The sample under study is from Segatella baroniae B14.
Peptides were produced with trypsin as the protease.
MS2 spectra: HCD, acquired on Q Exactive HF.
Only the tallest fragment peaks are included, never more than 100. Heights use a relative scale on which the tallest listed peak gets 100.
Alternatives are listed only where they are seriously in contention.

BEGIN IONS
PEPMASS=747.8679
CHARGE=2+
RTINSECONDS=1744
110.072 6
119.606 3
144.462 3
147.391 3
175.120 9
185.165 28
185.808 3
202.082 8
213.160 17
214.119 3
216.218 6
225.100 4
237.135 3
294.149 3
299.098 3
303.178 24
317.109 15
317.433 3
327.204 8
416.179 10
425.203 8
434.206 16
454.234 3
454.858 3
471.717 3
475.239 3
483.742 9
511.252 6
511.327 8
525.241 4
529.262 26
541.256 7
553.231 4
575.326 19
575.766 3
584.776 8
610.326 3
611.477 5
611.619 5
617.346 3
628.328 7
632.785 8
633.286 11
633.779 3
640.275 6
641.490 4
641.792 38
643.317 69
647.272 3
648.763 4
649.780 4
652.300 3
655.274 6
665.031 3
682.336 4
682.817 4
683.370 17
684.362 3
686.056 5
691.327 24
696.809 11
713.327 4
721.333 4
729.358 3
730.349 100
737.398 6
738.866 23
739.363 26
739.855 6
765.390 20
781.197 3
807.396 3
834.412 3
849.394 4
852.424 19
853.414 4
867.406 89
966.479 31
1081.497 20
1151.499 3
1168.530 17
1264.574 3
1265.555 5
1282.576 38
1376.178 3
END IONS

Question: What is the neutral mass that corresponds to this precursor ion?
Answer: Using (m/z − 1.00728) × 2, the mass is 1493.721 Da.

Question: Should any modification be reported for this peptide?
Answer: Negative.

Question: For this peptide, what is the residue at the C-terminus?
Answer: Residue: arginine (R).

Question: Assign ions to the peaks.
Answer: 175.12 is y1, 303.18 is y2, 643.32 is y5, 730.35 is y6, 867.41 is y7, 434.21 is y7^2, 966.48 is y8, 483.74 is y8^2, 1081.50 is y9, 541.26 is y9^2, 1168.53 is y10, 584.78 is y10^2, 1282.58 is y11, 641.79 is y11^2, 691.33 is y12^2, 213.16 is b2, 327.20 is b3, 529.26 is b5, 628.33 is b6, 765.39 is b7, 852.42 is b8, 475.24 is b9^2, 713.33 is y6-NH3, 849.39 is y7-H2O, 425.20 is y7-H2O^2, 1151.50 is y10-NH3, 575.77 is y10-H2O^2, 1264.57 is y11-H2O, 1265.56 is y11-NH3, 632.79 is y11-H2O^2, 633.29 is y11-NH3^2, 682.82 is y12-NH3^2, 511.25 is b5-H2O, 610.33 is b6-H2O, 834.41 is b8-H2O, 652.30 is b12-NH3^2, 185.17 is a2, 737.40 is a7, 738.87 is parent-H2O^2, 739.36 is parent-NH3^2, 202.08 is internal NS, 214.12 is internal VN, 225.10 is internal HS, 237.14 is internal VH, 299.10 is internal NSD-H2O, 317.11 is internal NSD, 416.18 is internal VNSD, 110.07 is imm. H

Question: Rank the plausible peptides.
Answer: IVNSDVHSPNEQR [0.99]

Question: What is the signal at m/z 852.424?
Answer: m/z 852.424, ion b8, the first 8 residues (IVNSDVHS), charge 1+.

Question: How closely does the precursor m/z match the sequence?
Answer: Theory gives m/z 747.8684; the error is then -0.7 ppm.

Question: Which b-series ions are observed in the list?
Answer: b2, b3, b5, b6, b7, b8 and b9.

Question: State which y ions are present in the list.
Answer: y1, y2, y5, y6, y7, y8, y9, y10, y11 and y12.